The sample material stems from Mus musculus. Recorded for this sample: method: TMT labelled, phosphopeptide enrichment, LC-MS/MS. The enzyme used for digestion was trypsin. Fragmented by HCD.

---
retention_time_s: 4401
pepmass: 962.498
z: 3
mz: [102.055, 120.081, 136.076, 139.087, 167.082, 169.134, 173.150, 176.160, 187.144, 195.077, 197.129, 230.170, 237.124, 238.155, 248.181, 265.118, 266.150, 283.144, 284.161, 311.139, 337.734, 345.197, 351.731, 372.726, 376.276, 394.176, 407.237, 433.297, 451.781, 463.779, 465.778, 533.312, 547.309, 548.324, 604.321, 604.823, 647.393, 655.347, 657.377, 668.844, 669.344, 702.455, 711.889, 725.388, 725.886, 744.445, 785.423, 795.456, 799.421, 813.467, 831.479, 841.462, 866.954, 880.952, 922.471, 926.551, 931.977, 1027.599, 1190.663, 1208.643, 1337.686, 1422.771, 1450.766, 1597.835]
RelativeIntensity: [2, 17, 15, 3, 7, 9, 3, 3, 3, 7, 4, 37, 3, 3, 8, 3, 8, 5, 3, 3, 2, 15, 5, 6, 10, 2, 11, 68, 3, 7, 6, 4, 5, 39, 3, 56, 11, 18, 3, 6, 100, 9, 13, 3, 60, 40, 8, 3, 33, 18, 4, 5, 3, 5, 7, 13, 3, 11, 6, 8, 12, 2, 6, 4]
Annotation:
| m/z | ion |
|---|---|
| 376.276 | y1 +K(+229.16) |
| 433.297 | y2 +G |
| 548.324 | y3 +D |
| 647.393 | y4 +V |
| 744.445 | y5 +P |
| 372.726 | y5²⁺ |
| 345.197 | b1 +(+229.16)-D |
| 702.455 | b2 +K(+229.16) |
| 351.731 | b2²⁺ |
| 465.778 | b4²⁺ +PM |
| 547.309 | b5²⁺ +Y |
| 1208.643 | b6 +D |
| 604.823 | b6²⁺ |
| 1337.686 | b7 +E |
| 669.344 | b7²⁺ |
| 1450.766 | b8 +I |
| 725.886 | b8²⁺ |
| 1597.835 | b9 +F |
| 799.421 | b9²⁺ |
| 880.952 | b10²⁺ +Y |
| 266.150 | y3-NH3²⁺ |
| 813.467 | y6-H3PO4 |
| 407.237 | y6-H3PO4²⁺ |
| 926.551 | y7-H3PO4 |
| 463.779 | y7-H3PO4²⁺ |
| 1027.599 | y8-H3PO4 |
| 1190.663 | y9-H3PO4 |
| 922.471 | b11-H2O²⁺ |
| 1422.771 | a8 |
| 169.134 | internal PV-CO |
| 197.129 | internal PV |
| 237.124 | internal YT-CO |
| 265.118 | internal YT |
| 283.144 | internal FY-CO |
| 311.139 | internal FY |
| 102.055 | E immonium |
| 120.081 | F immonium |
| 136.076 | Y immonium |
| 230.170 | tag ion |
Sequence: (+229.16)-DK(+229.16)PMYDEIFYTLS(+79.97)PVDGK(+229.16)
Certainty: 98%
Also possible: -
Chemical formula: C121[13C]12H205N23[15N]3O40PS
Calculated mass: 2884.4578 Da
Bonds covered: 14 of 17
Protein's organism: Mus musculus
Observed mass: 2884.472 Da
Residues whose order the peaks leave open: P3-M4, T11-S13